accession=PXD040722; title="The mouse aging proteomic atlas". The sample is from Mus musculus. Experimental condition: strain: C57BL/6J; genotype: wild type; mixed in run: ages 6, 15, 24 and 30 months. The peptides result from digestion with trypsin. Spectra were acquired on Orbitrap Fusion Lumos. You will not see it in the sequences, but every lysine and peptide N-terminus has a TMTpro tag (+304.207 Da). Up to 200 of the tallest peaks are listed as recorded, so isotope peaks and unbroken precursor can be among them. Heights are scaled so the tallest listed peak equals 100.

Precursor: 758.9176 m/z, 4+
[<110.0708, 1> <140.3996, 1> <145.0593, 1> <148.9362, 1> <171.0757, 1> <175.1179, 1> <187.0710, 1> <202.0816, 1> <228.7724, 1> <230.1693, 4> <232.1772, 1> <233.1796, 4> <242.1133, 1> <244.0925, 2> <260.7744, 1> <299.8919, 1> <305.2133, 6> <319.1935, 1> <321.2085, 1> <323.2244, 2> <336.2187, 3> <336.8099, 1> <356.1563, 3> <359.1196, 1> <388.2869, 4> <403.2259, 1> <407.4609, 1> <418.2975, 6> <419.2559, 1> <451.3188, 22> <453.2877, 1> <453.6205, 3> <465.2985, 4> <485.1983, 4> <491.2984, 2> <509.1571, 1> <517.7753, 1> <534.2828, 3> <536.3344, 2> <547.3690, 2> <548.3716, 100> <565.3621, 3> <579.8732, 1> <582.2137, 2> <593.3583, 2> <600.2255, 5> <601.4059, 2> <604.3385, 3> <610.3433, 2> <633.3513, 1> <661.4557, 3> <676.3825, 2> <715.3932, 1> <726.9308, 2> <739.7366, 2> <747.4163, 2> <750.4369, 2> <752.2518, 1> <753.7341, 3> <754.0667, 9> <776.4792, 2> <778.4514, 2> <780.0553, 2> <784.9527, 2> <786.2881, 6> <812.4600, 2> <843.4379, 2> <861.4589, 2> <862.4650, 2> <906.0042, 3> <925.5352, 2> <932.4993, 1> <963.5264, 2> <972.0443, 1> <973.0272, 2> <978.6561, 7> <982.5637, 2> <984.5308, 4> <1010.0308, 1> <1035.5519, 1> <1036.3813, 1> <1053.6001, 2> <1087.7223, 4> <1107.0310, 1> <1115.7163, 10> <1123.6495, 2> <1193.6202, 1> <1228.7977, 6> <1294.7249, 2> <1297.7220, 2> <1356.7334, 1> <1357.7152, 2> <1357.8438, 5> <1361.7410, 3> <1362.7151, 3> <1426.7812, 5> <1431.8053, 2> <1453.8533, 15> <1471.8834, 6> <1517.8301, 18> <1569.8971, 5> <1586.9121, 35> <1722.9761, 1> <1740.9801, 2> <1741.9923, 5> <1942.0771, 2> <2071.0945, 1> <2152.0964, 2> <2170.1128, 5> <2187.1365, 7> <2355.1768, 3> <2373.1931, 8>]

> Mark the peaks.
- immonium H, 110.07
- int. GS, 145.06
- int. DA, 187.07
- int. SN, 202.08
- int. PGS, 242.11
- int. EN, 244.09
- whole tag, 305.21
- int. PGSN, 356.16
- int. END, 359.12
- b1, 418.30
- y1, 451.32
- b6^3+, 453.29
- int. PGSNE, 485.20
- b7^3+, 491.30
- y2, 548.37
- int. PGSNED, 600.23
- y3, 661.46
- y4, 776.48
- b8-H2O^2+, 784.95
- b11-NH3^2+, 906.00
- b3, 978.66
- a4, 1087.72
- b4, 1115.72
- b5, 1228.80
- b6, 1357.84
- b7, 1471.88
- b8-NH3, 1569.90
- b8, 1586.91
- b10-H2O, 1722.98
- b10, 1740.98
- b13, 2071.09
- b16-NH3, 2355.18

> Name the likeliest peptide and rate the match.
IKQHLENDPGSNEDADIPK (confident)

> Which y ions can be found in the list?
y1, y2, y3 and y4.

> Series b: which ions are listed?
b1, b3, b4, b5, b6, b7, b8, b10 and b13.

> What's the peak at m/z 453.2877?
m/z 453.2877, ion b6^3+, the first 6 residues (IKQHLE), charge 3+.